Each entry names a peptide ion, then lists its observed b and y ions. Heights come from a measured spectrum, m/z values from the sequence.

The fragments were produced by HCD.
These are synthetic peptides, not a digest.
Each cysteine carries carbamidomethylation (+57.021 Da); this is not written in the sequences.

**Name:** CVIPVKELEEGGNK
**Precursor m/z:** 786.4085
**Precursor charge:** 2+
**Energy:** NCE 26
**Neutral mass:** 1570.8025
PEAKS
* 147.113|32 [y1]
* 260.106|657 [b2]
* 261.156|14 [y2]
* 318.177|21 [y3]
* 373.190|249 [b3]
* 375.199|66 [y4]
* 470.243|16 [b4]
* 502.256|22 [y9++]
* 504.241|56 [y5]
* 551.791|14 [y10++]
* 569.312|16 [b5]
* 600.317|352 [y11++]
* 633.284|31 [y6]
* 656.859|241 [y12++]
* 746.368|37 [y7]
* 826.449|19 [b7]
* 875.411|68 [y8]
* 1003.505|96 [y9]
* 1068.576|25 [b9]
* 1102.574|18 [y10]
* 1197.618|33 [b10]
* 1199.627|999 [y11]
* 1311.661|13 [b12]
* 1312.711|100 [y12]
* 1425.704|23 [b13]

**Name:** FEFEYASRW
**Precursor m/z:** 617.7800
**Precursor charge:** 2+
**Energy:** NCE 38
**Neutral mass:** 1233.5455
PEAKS
* 205.097|999 [y1]
* 277.118|515 [b2]
* 448.230|88 [y3]
* 519.267|196 [y4]
* 682.331|491 [y5]
* 811.373|282 [y6]
* 958.442|616 [y7]
* 1087.484|94 [y8]

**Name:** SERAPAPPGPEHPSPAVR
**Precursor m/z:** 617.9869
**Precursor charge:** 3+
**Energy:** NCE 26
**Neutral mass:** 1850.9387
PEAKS
* 175.119|91 [y1]
* 217.082|34 [b2]
* 313.685|35 [y6++]
* 355.185|163 [b7++]
* 382.214|201 [y7++]
* 403.711|39 [b8++]
* 432.222|78 [b9++]
* 495.262|146 [y9++]
* 529.309|28 [y5]
* 545.270|83 [b11++]
* 572.299|28 [y11++]
* 612.310|768 [b6]
* 613.799|999 [b12++]
* 620.825|360 [y12++]
* 626.362|990 [y6]
* 704.870|37 [y14++]
* 705.842|31 [b14++]
* 740.389|114 [y15++]
* 763.421|99 [y7]
* 839.421|158 [b17++]
* 863.437|184 [b9]
* 989.516|32 [y9]
* 1046.538|81 [y10]
* 1089.532|213 [b11]
* 1143.591|83 [y11]

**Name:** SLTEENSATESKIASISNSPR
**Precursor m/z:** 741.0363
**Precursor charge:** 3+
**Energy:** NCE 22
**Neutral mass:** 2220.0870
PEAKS
* 175.119|4 [y1]
* 201.123|382 [b2]
* 272.172|20 [y2]
* 302.171|145 [b3]
* 337.185|8 [y6++]
* 359.204|17 [y3]
* 380.701|7 [y7++]
* 416.220|12 [y8++]
* 431.214|48 [b4]
* 472.762|6 [y9++]
* 473.247|58 [y4]
* 536.809|22 [y10++]
* 560.279|192 [y5]
* 580.325|58 [y11++]
* 639.296|48 [b12++]
* 644.846|37 [y12++]
* 673.363|69 [y6]
* 695.370|108 [y13++]
* 730.889|117 [y14++]
* 731.357|143 [b14++]
* 760.395|217 [y7]
* 774.405|141 [y15++]
* 831.415|476 [b16++]
* 831.426|476 [y16++]
* 831.432|476 [y8]
* 874.931|12 [b17++]
* 895.948|361 [y17++]
* 931.953|8 [b18++]
* 933.416|17 [b9]
* 944.516|47 [y9]
* 960.469|346 [y18++]
* 975.469|8 [b19++]
* 1010.993|999 [y19++]
* 1062.459|10 [b10]
* 1149.491|10 [b11]
* 1159.643|6 [y11]
* 1277.586|12 [b12]
* 1390.670|6 [b13]
* 1461.707|7 [b14]

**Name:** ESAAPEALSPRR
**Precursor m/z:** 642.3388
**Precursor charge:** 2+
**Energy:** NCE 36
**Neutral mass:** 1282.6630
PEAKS
* 175.119|398 [y1]
* 217.082|112 [b2]
* 288.119|475 [b3]
* 350.217|277 [y6++]
* 359.156|81 [b4]
* 428.273|112 [y3]
* 463.264|999 [y8++]
* 498.783|317 [y9++]
* 515.305|149 [y4]
* 534.301|142 [y10++]
* 577.817|315 [y11++]
* 628.389|103 [y5]
* 699.426|161 [y6]
* 828.469|90 [y7]
* 925.521|732 [y8]
* 996.559|77 [y9]
* 1109.559|135 [b11]